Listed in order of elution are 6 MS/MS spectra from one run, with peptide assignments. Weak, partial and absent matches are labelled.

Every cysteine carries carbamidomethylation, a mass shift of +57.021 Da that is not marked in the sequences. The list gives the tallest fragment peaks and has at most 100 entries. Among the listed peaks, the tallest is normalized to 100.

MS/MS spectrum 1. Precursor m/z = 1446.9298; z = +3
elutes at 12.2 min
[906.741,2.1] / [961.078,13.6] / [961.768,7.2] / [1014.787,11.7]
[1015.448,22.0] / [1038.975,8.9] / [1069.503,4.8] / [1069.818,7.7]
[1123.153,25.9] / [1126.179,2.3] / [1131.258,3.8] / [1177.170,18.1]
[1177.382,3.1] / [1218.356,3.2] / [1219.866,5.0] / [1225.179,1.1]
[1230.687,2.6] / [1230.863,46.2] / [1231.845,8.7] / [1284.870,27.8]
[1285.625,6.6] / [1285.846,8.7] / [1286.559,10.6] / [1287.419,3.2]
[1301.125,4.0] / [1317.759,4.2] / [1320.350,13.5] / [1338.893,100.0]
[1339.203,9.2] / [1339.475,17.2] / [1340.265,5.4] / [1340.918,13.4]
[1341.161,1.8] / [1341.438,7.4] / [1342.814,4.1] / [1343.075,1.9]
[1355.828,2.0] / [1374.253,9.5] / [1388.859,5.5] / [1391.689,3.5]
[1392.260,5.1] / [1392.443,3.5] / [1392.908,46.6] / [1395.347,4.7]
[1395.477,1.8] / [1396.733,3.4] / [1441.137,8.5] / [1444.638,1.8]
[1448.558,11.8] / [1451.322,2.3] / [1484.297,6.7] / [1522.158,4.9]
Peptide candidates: no confident match

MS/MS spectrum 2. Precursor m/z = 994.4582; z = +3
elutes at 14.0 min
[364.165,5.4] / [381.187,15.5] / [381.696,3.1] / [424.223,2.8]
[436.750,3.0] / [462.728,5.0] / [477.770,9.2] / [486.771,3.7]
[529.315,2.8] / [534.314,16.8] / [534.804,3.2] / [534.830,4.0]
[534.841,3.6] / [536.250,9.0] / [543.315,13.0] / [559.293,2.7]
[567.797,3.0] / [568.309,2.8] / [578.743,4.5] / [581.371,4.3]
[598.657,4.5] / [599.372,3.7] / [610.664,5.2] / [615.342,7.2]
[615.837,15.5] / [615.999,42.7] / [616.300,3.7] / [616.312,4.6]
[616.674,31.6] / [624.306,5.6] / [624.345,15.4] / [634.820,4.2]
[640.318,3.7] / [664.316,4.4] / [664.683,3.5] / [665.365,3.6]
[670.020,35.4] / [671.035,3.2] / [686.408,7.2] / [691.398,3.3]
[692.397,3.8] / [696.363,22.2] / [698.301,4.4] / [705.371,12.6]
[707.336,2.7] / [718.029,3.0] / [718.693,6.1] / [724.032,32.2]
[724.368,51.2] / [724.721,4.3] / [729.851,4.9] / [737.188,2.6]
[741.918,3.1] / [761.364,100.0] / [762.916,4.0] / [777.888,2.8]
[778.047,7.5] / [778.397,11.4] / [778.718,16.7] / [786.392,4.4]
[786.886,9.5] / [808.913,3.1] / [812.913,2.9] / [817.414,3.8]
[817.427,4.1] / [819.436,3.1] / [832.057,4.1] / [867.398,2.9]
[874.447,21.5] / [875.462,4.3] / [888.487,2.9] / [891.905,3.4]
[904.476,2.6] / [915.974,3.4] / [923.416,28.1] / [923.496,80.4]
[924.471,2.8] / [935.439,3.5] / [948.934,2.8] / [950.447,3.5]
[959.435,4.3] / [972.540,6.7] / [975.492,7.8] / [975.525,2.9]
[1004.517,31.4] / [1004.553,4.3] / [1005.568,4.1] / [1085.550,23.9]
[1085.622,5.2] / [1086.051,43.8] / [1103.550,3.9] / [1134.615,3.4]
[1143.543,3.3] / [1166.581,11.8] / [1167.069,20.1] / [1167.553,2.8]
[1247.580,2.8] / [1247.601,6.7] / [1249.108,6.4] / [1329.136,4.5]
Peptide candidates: no reliable match

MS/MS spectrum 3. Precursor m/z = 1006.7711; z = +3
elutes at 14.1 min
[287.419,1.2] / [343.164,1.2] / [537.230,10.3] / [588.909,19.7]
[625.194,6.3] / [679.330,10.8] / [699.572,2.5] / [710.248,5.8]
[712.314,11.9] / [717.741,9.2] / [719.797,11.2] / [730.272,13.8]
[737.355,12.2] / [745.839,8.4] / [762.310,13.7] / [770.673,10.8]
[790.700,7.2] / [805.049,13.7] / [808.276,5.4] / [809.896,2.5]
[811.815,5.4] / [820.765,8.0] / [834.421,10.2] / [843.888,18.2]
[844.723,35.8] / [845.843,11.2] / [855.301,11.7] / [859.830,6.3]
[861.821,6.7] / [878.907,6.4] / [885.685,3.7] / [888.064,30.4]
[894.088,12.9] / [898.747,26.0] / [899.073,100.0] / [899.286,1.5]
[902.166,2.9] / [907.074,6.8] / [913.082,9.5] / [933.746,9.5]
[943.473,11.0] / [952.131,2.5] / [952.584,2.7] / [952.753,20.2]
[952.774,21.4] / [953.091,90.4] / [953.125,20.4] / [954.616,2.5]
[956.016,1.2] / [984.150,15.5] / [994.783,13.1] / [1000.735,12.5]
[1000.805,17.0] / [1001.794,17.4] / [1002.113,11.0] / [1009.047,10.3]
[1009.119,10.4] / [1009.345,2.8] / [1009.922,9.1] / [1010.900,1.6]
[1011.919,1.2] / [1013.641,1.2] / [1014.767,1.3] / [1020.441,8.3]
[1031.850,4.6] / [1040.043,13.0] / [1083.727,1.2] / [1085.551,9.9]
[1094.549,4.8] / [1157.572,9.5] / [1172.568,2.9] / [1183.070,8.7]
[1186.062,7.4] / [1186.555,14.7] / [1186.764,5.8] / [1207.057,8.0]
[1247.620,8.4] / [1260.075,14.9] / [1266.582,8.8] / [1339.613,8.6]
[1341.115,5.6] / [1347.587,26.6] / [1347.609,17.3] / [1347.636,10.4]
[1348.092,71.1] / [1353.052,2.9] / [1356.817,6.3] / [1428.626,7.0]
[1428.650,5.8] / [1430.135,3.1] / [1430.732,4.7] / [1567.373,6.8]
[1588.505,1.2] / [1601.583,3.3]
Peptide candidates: no reliable match

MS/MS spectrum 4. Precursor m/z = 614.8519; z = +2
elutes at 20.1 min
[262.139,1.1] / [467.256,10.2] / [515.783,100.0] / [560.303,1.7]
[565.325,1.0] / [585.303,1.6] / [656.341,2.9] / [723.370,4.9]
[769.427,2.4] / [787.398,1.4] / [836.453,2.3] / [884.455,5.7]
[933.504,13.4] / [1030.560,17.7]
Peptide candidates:
1) VVPPIYNAIDK - confident
Fragment assignments:
262.139 y2
467.256 y8++
515.783 y9++
560.303 y5
585.303 int. PPIYN
656.341 int. PPIYNA
723.370 y6
836.453 y7
933.504 y8
1030.560 y9

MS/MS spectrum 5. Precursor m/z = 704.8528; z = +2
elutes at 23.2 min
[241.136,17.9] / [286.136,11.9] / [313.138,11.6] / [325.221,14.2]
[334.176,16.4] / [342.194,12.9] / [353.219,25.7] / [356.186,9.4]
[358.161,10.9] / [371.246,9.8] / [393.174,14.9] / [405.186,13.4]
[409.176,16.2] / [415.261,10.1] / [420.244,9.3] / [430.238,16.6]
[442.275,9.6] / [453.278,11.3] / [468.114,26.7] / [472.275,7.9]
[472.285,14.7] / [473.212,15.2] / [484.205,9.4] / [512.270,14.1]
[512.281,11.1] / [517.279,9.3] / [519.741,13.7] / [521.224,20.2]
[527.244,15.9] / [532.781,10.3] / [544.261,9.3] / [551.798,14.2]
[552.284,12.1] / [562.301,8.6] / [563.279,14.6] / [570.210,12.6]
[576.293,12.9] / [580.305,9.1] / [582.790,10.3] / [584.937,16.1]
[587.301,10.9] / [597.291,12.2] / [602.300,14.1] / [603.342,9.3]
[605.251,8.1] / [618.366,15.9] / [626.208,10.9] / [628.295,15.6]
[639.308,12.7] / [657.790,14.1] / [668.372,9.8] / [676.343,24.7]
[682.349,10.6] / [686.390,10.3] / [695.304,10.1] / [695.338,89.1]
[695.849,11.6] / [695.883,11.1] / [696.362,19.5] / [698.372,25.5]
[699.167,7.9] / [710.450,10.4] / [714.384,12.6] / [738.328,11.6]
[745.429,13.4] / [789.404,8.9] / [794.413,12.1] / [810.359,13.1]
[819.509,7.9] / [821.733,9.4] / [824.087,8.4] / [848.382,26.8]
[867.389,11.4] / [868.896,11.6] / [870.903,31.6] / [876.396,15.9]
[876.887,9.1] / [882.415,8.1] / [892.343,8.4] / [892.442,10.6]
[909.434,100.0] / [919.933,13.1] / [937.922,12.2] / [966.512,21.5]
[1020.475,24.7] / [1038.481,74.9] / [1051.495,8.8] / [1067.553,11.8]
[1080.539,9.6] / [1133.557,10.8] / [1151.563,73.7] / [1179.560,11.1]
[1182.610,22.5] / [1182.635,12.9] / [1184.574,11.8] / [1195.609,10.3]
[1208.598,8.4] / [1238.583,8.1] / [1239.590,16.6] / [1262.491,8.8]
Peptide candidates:
1) GLSLEDVDELYR - confident
Fragment assignments:
353.219 b4-H2O
358.161 int. LED
519.741 y8++
521.224 int. DELY
562.301 y4-H2O
563.279 y4-NH3
576.293 y9++
580.305 y4
597.291 b6-H2O
676.343 y11++
695.338 y5
695.849 precursor-H2O++
696.362 b7-H2O
794.413 y6
909.434 y7
1020.475 y8-H2O
1038.481 y8
1133.557 y9-H2O
1151.563 y9
1238.583 y10

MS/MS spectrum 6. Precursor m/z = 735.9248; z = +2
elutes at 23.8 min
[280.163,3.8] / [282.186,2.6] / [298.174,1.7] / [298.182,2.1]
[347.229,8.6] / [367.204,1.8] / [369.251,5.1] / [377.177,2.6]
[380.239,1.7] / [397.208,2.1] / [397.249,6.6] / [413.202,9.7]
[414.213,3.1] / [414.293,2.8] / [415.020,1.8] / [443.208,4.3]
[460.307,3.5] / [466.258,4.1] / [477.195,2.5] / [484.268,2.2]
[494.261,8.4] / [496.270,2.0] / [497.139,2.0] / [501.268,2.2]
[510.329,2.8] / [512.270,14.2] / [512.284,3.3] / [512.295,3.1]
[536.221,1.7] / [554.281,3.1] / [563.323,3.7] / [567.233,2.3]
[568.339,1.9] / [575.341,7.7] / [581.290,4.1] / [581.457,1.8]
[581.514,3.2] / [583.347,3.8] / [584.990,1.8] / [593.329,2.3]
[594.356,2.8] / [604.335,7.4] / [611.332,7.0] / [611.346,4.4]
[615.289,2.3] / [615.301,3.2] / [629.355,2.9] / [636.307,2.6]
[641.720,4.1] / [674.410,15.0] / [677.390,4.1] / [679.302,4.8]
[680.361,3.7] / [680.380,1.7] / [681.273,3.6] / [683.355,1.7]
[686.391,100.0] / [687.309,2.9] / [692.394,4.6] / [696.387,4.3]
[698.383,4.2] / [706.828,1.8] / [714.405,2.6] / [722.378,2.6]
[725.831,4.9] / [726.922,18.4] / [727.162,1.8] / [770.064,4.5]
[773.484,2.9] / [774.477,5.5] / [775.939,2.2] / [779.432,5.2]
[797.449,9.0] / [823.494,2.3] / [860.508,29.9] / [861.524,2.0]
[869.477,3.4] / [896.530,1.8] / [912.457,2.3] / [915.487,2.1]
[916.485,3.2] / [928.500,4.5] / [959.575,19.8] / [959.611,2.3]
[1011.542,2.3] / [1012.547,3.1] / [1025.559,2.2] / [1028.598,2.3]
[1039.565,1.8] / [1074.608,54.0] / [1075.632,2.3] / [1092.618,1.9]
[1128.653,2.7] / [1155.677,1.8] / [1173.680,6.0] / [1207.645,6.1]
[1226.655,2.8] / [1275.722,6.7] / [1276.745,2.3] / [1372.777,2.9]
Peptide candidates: unknown

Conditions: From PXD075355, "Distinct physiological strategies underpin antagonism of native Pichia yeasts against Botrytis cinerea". Species in the dataset: Pichia kudriavzevii and Pichia kluyveri. Conditions of this sample: material: cells from culture; treatment: mono-culture. Digestion of the proteins employed trypsin. Instrument for these spectra: timsTOF Pro.